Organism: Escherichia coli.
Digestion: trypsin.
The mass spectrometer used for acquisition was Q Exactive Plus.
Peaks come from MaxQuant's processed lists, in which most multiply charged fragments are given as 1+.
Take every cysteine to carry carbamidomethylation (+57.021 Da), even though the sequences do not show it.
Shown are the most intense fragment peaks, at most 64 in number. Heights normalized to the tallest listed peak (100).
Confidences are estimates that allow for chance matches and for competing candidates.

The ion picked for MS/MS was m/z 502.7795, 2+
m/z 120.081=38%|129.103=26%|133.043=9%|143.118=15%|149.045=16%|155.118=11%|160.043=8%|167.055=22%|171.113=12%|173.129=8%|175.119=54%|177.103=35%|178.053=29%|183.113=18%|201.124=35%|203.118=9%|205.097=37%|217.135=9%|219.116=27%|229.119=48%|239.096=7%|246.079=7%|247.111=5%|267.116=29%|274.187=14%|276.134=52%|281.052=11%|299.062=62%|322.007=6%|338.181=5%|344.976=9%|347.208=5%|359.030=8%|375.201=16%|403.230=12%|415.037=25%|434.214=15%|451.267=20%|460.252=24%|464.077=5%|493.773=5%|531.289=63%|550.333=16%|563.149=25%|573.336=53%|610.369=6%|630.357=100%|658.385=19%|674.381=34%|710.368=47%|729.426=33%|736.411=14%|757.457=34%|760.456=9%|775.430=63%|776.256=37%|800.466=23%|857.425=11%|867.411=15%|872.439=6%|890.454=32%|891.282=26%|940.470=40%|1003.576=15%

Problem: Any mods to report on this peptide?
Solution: No modification to report.

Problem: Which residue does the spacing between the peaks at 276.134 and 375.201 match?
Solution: The two peaks differ by 99.067; this matches valine (V), residue mass 99.068.

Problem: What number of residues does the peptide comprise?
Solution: Its length is 10 residues.

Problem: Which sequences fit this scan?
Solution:
- GFAVVAGEVR	near certain

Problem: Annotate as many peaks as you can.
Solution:
mz,ion
120.08,immonium F
175.12,y(1)
177.10,a(2)
205.10,b(2)
274.19,y(2)
276.13,b(3)
347.21,a(4)
375.20,b(4)
403.23,y(3)
460.25,y(4)
493.77,p-H2O++
531.29,y(5)
630.36,y(6)
729.43,y(7)
800.47,y(8)

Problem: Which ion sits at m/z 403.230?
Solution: The peak at m/z 403.230 is assigned to y(3), which represents the last 3 residues (EVR), charge 1+.